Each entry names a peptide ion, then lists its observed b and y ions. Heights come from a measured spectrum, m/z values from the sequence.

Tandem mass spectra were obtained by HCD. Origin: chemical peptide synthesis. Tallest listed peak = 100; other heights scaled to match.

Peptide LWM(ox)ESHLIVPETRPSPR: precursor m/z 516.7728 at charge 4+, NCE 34
175.119 10 y1
228.632 1 y4++
272.172 33 y2
300.171 16 b2
313.838 2 y8+++
357.206 96 y6++
400.673 8 b6++
447.206 2 b3
456.257 14 y4
457.215 3 b7++
467.937 15 y12+++
470.254 61 y8++
496.948 22 y13+++
519.788 57 y9++
539.962 11 y14+++
563.292 1 b9++
576.330 100 y10++
588.974 85 y15+++
611.818 2 b10++
630.657 5 b16+++
632.872 77 y11++
651.000 52 y16+++
701.402 32 y12++
713.405 3 y6
744.918 31 y13++
800.340 5 b6
809.439 28 y14++
882.957 3 y15++
913.424 4 b7
939.501 6 y8
1038.569 2 y9
1151.653 2 y10

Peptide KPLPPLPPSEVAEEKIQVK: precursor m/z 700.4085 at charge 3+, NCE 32
147.113 14 y1
226.155 18 b2
246.181 11 y2
267.176 6 b5++
339.239 49 b3
372.244 4 b7++
372.734 4 y6++
374.240 14 y3
420.771 2 b8++
436.292 21 b4
464.287 2 b9++
472.774 13 y8++
487.324 17 y4
522.308 11 y9++
528.808 10 b10++
533.345 7 b5
578.342 10 b11++
586.830 3 y10++
613.861 4 b12++
615.419 14 y5
646.429 86 b6
678.872 12 y12++
727.398 100 y13++
742.903 2 b14++
743.481 3 b7
744.461 20 y6
783.940 3 y14++
832.467 5 y15++
863.493 6 b16++
873.504 27 y7
880.993 93 y16++
937.535 2 y17++
944.541 41 y8
1043.609 9 y9
1056.609 33 b10
1155.677 9 b11
1172.652 5 y10
1226.714 5 b12
1259.684 7 y11
1355.757 3 b13
1356.737 19 y12
1453.790 13 y13
1484.800 2 b14

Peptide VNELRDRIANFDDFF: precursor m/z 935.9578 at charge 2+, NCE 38
166.086 15 y1
214.119 23 b2
313.155 11 y2
343.161 17 b3
442.241 16 b7++
456.245 2 b4
498.783 3 b8++
534.301 4 b9++
591.323 15 b10++
612.346 7 b5
664.857 4 b11++
722.371 77 b12++
727.373 24 b6
764.881 12 y12++
779.884 100 b13++
829.402 2 y13++
853.418 2 b14++
886.424 2 y14++
1067.596 3 b9
1144.542 8 y9
1259.569 4 y10

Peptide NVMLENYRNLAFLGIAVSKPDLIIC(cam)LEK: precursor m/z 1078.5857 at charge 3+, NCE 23
147.113 15 y1
549.270 24 y4
658.368 21 y11++
659.832 22 b11++
662.354 15 y5
743.421 24 y13++
789.909 18 b13++
818.419 35 b14++
874.961 26 b15++
910.480 32 b16++
1020.493 13 b8
1100.602 100 y9
1173.617 14 b21++
1228.697 17 y10
1315.729 47 y11
1318.657 19 b11
1414.797 15 y12
1465.726 21 b12
1485.834 24 y13

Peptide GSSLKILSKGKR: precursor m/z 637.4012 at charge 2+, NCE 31
175.119 100 y1
232.093 5 b3
345.177 12 b4
465.316 16 y8++
473.272 8 b5
488.330 6 y4
521.858 15 y9++
565.374 16 y10++
575.362 28 y5
586.356 24 b6
688.446 50 y6
699.440 9 b7
801.531 48 y7
929.625 25 y8

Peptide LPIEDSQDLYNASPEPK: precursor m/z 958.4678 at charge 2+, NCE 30
147.113 7 y1
211.144 86 b2
244.166 100 y2
324.228 19 b3
373.208 6 y3
453.271 28 b4
470.261 72 y4
557.293 44 y5
568.298 22 b5
628.330 20 y6
655.330 7 b6
742.373 35 y7
783.388 8 b7
853.399 3 y15++
898.415 27 b8
901.926 60 y16++
905.436 39 y8
1011.499 11 b9
1018.520 24 y9
1133.547 29 y10
1174.563 5 b10
1261.606 16 y11
1288.606 4 b11
1348.638 35 y12
1359.643 7 b12
1446.675 9 b13
1463.665 37 y13
1592.708 39 y14
1672.770 3 b15
1705.792 17 y15
1802.844 3 y16

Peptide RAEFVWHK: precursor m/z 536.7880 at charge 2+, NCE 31
147.113 21 y1
228.146 1 b2
284.172 31 y2
357.188 5 b3
395.206 1 b6++
463.735 21 b7++
470.251 9 y3
504.257 7 b4
569.319 2 y4
603.325 42 b5
716.388 1 y5
789.404 100 b6
916.468 2 y7
926.463 23 b7